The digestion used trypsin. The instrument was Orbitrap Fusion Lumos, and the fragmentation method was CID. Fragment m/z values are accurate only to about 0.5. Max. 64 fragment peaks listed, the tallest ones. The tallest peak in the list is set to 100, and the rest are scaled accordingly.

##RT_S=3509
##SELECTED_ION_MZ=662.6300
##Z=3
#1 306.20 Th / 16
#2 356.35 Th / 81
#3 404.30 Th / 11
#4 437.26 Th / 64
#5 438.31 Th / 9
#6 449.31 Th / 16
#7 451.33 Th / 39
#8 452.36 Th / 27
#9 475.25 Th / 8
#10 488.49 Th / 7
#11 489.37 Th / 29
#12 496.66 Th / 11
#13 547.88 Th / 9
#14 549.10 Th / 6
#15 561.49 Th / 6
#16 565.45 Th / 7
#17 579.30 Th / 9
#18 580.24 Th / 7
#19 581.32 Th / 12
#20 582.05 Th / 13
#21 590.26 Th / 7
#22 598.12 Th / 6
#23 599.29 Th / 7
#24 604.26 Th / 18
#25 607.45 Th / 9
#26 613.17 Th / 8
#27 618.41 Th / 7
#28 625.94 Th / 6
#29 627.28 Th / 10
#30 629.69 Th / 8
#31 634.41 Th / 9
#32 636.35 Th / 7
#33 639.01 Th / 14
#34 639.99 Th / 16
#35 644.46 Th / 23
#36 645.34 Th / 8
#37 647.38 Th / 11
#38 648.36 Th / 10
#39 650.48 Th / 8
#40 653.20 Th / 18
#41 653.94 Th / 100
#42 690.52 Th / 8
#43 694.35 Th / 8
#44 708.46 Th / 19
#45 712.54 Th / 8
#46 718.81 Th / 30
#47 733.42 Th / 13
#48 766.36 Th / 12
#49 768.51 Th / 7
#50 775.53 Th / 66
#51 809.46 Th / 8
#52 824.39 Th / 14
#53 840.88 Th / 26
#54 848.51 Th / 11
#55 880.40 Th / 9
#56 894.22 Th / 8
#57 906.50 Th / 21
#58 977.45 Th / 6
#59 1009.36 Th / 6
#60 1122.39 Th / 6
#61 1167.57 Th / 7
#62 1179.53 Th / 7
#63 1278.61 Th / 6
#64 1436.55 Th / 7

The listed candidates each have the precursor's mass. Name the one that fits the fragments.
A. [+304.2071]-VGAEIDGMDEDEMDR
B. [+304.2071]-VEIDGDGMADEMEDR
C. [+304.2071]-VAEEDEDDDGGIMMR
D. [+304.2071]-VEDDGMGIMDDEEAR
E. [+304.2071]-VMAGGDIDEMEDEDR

The answer is C.

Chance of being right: 99%
Assigned peaks: 306.20 = y(2), 404.30 = b(1), 437.26 = y(3), 438.31 = y(3) isotope, 475.25 = b(2), 489.37 = b(6)++, 590.26 = y(5)-NH3, 604.26 = b(8)++ or b(3), 607.45 = y(5), 618.41 = y(11)-H2O++, 627.28 = y(11)++, 647.38 = y(6)-NH3, 690.52 = b(10)++, 718.81 = b(11)++, 733.42 = b(4), 766.36 = b(12)-H2O++, 775.53 = b(12)++, 840.88 = b(13)++, 848.51 = b(5), 906.50 = b(14)++, 977.45 = b(6), 1009.36 = y(9), 1436.55 = b(11)